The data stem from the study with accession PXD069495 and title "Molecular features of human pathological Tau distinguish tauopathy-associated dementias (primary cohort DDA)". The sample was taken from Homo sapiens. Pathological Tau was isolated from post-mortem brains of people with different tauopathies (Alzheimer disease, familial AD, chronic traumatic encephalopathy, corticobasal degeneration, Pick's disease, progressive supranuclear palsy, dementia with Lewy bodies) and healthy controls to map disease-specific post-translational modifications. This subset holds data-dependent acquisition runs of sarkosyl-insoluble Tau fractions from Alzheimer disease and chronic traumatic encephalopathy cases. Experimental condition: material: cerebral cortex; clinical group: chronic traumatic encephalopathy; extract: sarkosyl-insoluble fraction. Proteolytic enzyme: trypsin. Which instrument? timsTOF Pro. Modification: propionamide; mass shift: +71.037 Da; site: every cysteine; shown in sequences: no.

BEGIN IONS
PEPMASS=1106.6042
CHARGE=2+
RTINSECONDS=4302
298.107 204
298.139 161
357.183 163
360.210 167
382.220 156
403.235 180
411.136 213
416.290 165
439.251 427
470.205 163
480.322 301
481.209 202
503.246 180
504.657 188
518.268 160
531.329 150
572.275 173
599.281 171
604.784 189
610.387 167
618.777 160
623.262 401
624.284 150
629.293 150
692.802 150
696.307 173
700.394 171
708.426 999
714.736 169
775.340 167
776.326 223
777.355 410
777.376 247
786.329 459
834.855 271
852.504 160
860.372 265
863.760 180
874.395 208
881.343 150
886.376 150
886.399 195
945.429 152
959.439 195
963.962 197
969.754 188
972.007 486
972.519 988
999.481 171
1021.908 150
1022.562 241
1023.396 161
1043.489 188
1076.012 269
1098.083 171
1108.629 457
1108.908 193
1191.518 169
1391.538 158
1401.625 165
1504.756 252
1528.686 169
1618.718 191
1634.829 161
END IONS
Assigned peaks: no assignments
Potential peptides: unidentified